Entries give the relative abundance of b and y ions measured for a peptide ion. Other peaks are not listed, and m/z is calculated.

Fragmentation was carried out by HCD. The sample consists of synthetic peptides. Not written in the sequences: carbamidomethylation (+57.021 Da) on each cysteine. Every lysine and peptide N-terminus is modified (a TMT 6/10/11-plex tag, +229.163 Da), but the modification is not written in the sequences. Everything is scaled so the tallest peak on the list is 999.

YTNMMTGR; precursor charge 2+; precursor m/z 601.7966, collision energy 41
"175.119","470" <y1>
"232.140","120" <y2>
"333.188","80" <y3>
"393.234","210" <b1>
"464.229","90" <y4>
"494.281","160" <b2>
"595.269","100" <y5>
"608.324","999" <b3>
"709.312","120" <y6>
"739.365","729" <b4>
"810.360","330" <y7>
"870.405","250" <b5>

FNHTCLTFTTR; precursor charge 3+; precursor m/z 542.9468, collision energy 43
"175.119","250" <y1>
"276.167","60" <y2>
"314.674","220" <b3(2+)>
"365.198","110" <b4(2+)>
"377.239","280" <b1>
"445.213","50" <b5(2+)>
"491.282","999" <b2>
"524.283","160" <y4>
"625.330","300" <y5>
"628.340","120" <b3>
"729.388","20" <b4>
"738.414","170" <y6>
"898.445","150" <y7>
"999.493","60" <y8>

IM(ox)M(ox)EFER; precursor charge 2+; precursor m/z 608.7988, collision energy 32
"175.119","999" <y1>
"343.254","333" <b1>
"451.230","400" <y3>
"490.290","67" <b2>
"580.273","67" <y4>
"766.368","200" <b4>
"913.436","133" <b5>
"1042.479","133" <b6>

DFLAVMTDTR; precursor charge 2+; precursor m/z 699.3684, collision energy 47
"175.119","320" <y1>
"276.167","999" <y2>
"345.197","480" <b1>
"391.194","20" <y3>
"492.266","320" <b2>
"605.350","280" <b3>
"623.282","10" <y5>
"676.387","300" <b4>
"722.350","10" <y6>
"775.455","70" <b5>
"793.387","20" <y7>
"906.496","10" <b6>
"1053.540","20" <y9>

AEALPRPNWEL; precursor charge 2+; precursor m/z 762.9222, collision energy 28
"301.207","250" <b1>
"430.250","300" <b2>
"434.266","180" <b6(2+)>
"501.287","200" <b3>
"614.371","480" <b4>
"632.854","140" <b9(2+)>
"658.320","170" <y5>
"697.375","999" <b10(2+)>
"867.525","120" <b6>
"911.473","300" <y7>
"1024.557","60" <y8>
"1095.595","220" <y9>
"1224.637","120" <y10>

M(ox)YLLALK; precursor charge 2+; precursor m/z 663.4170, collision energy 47
"376.276","999" <y1>
"377.206","230" <b1>
"489.360","450" <y2>
"540.269","80" <b2>
"560.397","430" <y3>
"653.353","50" <b3>
"673.481","210" <y4>
"766.437","20" <b4>
"786.565","70" <y5>
"949.628","40" <y6>

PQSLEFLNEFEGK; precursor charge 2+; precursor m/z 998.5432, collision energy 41
"327.223","40" <b1>
"376.276","420" <y1>
"433.297","999" <y2>
"455.282","739" <b2>
"542.314","869" <b3>
"562.340","300" <y3>
"655.398","450" <b4>
"709.408","260" <y4>
"784.440","879" <b5>
"838.451","90" <y5>
"931.509","390" <b6>
"952.494","120" <y6>
"1044.593","120" <b7>
"1065.578","60" <y7>
"1158.636","100" <b8>
"1212.646","50" <y8>
"1287.678","40" <b9>
"1341.689","20" <y9>
"1454.773","20" <y10>
"1541.805","20" <y11>

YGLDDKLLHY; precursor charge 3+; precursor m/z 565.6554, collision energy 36
"182.081","20" <y1>
"319.140","380" <y2>
"393.234","50" <b1>
"432.224","20" <y3>
"450.255","60" <b2>
"451.787","10" <y5(2+)>
"509.300","10" <y6(2+)>
"563.339","70" <b3>
"575.829","849" <b6(2+)>
"632.371","999" <b7(2+)>
"678.366","120" <b4>
"688.913","599" <b8(2+)>
"757.443","10" <b9(2+)>
"793.393","140" <b5>

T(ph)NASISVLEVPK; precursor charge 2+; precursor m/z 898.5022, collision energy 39
"376.276","150" <y1>
"411.184","80" <b1>
"473.328","999" <y2>
"525.227","30" <b2>
"572.397","120" <y3>
"596.264","40" <b3>
"683.296","10" <b4>
"701.440","50" <y4>
"796.380","10" <b5>
"814.524","60" <y5>
"913.592","20" <y6>
"1000.624","30" <y7>
"1224.607","20" <b9>

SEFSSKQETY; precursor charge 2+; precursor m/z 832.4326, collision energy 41
"182.081","70" <y1>
"283.129","50" <y2>
"317.202","470" <b1>
"446.245","999" <b2>
"562.821","180" <b6(2+)>
"593.313","519" <b3>
"626.851","220" <b7(2+)>
"680.345","569" <b4>
"691.372","230" <b8(2+)>
"741.896","40" <b9(2+)>
"767.377","330" <b5>
"897.488","150" <y5>
"984.520","300" <y6>
"1071.552","140" <y7>
"1218.620","90" <y8>
"1347.663","70" <y9>

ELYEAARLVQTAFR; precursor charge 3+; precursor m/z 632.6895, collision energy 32
"175.119","470" <y1>
"311.669","20" <y5(2+)>
"322.187","40" <y2>
"359.213","130" <b1>
"393.224","50" <y3>
"472.297","90" <b2>
"494.272","100" <y4>
"495.796","20" <y8(2+)>
"531.314","20" <y9(2+)>
"531.793","300" <b7(2+)>
"566.833","999" <y10(2+)>
"588.335","70" <b8(2+)>
"622.331","240" <y5>
"631.354","30" <y11(2+)>
"635.360","150" <b3>
"637.869","130" <b9(2+)>
"701.898","190" <b10(2+)>
"712.886","100" <y12(2+)>
"721.399","230" <y6>
"752.422","260" <b11(2+)>
"764.403","629" <b4>
"769.428","220" <y13(2+)>
"787.941","679" <b12(2+)>
"834.483","340" <y7>
"835.440","230" <b5>
"861.475","549" <b13(2+)>
"906.477","40" <b6>

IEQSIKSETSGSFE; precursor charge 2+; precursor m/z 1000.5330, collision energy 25
"295.129","90" <y2>
"343.254","549" <b1>
"472.297","519" <b2>
"526.214","70" <y5>
"600.355","240" <b3>
"622.884","120" <b7(2+)>
"627.262","130" <y6>
"687.406","759" <b8(2+)>
"737.930","400" <b9(2+)>
"756.305","40" <y7>
"781.445","490" <b10(2+)>
"800.472","170" <b5>
"809.956","410" <b11(2+)>
"843.337","80" <y8>
"853.472","859" <b12(2+)>
"927.006","999" <b13(2+)>
"1157.729","90" <b6>
"1200.595","80" <y9>
"1313.679","30" <y10>
"1373.804","30" <b8>
"1474.852","30" <b9>